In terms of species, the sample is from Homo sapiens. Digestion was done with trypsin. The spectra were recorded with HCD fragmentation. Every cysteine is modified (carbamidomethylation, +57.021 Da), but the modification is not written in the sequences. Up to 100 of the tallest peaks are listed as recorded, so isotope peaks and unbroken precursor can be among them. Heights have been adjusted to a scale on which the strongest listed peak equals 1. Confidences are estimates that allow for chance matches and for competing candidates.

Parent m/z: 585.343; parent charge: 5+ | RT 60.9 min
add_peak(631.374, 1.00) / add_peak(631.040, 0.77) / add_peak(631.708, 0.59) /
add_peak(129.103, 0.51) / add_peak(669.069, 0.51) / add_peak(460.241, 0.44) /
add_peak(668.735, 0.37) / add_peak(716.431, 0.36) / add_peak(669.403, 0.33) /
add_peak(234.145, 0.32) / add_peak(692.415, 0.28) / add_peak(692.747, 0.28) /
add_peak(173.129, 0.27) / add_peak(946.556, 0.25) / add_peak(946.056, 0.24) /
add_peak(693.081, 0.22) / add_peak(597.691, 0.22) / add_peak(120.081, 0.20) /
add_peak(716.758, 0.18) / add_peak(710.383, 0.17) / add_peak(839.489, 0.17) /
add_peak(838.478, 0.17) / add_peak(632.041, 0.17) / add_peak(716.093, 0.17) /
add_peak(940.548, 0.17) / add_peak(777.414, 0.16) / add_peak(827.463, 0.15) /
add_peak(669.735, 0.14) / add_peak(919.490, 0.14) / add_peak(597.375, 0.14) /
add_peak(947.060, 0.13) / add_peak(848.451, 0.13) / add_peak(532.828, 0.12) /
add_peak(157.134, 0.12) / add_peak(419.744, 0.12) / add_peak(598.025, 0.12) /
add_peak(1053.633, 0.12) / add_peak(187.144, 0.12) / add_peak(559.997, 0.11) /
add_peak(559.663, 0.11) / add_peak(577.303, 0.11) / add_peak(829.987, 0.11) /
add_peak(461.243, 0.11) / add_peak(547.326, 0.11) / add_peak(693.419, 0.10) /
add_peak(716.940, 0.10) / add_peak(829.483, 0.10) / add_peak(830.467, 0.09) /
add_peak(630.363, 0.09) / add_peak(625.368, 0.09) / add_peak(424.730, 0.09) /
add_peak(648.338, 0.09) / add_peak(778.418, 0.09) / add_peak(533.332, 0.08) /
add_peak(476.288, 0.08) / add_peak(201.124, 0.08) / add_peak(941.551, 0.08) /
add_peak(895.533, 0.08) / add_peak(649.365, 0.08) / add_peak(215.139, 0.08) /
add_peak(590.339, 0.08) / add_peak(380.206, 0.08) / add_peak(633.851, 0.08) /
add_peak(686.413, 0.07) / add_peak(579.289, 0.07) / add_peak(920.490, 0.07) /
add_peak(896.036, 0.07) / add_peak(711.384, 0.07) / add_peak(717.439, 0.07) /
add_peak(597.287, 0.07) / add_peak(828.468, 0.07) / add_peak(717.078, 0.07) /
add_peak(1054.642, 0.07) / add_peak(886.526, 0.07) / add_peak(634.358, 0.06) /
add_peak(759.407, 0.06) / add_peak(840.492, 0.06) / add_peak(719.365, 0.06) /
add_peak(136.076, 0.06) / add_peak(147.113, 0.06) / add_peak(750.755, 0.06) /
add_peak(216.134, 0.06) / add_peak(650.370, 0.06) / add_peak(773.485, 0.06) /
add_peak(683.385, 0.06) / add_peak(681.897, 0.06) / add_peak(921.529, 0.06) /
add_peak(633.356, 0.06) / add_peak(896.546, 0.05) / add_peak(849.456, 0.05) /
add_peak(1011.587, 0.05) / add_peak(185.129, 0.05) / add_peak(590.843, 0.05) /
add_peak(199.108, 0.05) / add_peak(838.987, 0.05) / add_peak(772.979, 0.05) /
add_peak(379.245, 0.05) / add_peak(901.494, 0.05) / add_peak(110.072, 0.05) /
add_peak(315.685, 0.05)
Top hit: SLKFATEAAITILRIDDLIKLHPESK
Confidence: 99%
Modified residues: none
Theoretical neutral mass: 2921.6590 Da
Intensity explained: 77%
Protein match: T-complex protein 1 subunit alpha (TCP1, P17987)
Organism: Homo sapiens
Neutral mass: 2921.679 Da
Stretches of unproven order: S1-L2, K3-F4, T6-E7, L13-D16, L21-H22, P23-E24
Annotation: 147.11 [y1], 234.15 [y2], 460.24 [y4], 710.38 [y6], 838.48 [y7], 419.74 [y7 2+], 532.83 [y9 2+], 590.34 [y10 2+], 559.66 [y14 3+], 895.53 [y15 2+], 946.06 [y16 2+], 631.04 [y16 3+], 668.74 [y17 3+], 692.42 [y18 3+], 716.09 [y19 3+], 201.12 [b2], 476.29 [b4], 547.33 [b5], 777.41 [b7], 848.45 [b8], 424.73 [b8 2+], 919.49 [b9], 129.10 [y1-H2O], 216.13 [y2-H2O], 579.29 [y5-H2O], 886.53 [y15-H2O 2+], 630.36 [b6-H2O], 315.69 [b6-H2O 2+], 759.41 [b7-H2O], 380.21 [b7-H2O 2+], 173.13 [a2], 157.13 [int(AI-CO)], 185.13 [int(AI)], 187.14 [int(IT-CO)], 215.14 [int(IT)], 379.25 [int(KLH)], 110.07 [immonium H], 120.08 [immonium F], 461.24 [y4 M+1], 533.33 [y9 2+ M+1], 560.00 [y14 3+ M+1], 590.84 [y10 2+ M+1], 631.37 [y16 3+ M+1], 631.71 [y16 3+ M+2], 632.04 [y16 3+ M+3], 669.07 [y17 3+ M+1], 669.40 [y17 3+ M+2], 669.74 [y17 3+ M+3], 692.75 [y18 3+ M+1], 693.08 [y18 3+ M+2], 693.42 [y18 3+ M+3], 711.38 [y6 M+1], 716.43 [y19 3+ M+1], 778.42 [b7 M+1], 839.49 [y7 M+1], 840.49 [y7 M+2], 849.46 [b8 M+1], 896.04 [y15 2+ M+1], 920.49 [b9 M+1], 946.56 [y16 2+ M+1], 947.06 [y16 2+ M+2]